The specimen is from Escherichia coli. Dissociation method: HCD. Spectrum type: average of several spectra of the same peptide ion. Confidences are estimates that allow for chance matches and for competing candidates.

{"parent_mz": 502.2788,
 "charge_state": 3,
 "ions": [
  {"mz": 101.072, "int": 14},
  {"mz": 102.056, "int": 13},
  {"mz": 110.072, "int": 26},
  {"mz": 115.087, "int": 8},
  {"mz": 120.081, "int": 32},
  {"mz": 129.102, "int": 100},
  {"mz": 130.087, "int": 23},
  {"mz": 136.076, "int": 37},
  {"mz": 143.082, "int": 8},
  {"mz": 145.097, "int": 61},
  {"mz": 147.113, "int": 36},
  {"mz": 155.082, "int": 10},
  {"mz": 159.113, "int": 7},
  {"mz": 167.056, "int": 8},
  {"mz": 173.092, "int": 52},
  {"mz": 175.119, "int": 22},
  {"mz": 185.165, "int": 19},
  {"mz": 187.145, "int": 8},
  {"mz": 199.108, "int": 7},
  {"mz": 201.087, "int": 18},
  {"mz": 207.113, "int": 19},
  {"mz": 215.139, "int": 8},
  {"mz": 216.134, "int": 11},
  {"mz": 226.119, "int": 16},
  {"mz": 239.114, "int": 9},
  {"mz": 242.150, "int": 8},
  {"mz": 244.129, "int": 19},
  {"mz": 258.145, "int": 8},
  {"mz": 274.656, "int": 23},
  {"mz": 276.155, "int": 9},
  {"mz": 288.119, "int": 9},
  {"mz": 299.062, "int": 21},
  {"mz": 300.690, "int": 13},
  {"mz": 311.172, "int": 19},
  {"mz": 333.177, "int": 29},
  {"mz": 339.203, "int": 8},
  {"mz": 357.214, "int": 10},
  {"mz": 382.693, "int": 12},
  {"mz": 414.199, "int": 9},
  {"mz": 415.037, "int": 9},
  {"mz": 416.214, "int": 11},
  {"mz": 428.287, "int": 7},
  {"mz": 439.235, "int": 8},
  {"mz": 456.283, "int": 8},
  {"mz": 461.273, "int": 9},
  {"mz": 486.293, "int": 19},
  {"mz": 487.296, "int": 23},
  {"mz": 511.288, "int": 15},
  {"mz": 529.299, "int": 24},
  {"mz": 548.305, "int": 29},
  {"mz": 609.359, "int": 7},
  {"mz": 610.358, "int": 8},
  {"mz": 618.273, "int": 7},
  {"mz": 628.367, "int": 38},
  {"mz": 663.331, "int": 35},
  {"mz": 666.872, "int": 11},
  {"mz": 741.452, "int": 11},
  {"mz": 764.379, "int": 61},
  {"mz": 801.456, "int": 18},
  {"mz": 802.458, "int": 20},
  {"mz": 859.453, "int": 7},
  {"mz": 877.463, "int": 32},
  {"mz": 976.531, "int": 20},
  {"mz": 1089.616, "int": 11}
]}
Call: TADKLVLTDSKGEK (prob. 99%)
PTMs: none
Share of listed intensity explained: 65%
Source protein: Lipoprotein NlpE (nlpE, P40710)
Explained peaks: y1-H2O 129.102, y7 764.379, a2 145.097, b2 173.092, b6 628.367, y1 147.113, y6 663.331, y8 877.463, y3 333.177, y5 548.305, b5 529.299, y5 2+ 274.656, y1-NH3 130.087, y9 976.531, internal DK 244.129, b5-H2O 511.288, imm. E 102.056, y7 2+ 382.693, y12 2+ 666.872, internal SK 216.134, b7 741.452, y10 1089.616, b4 416.214, b2-H2O 155.082, internal DKL 357.214, b3 288.119, y2 276.155, y4 461.273, internal DKLV 456.283, internal LT 215.139, internal LT-CO 187.145, y8 2+ 439.235, y2-H2O 258.145, b6-H2O 610.358, y8-H2O 859.453, y11 2+ 609.359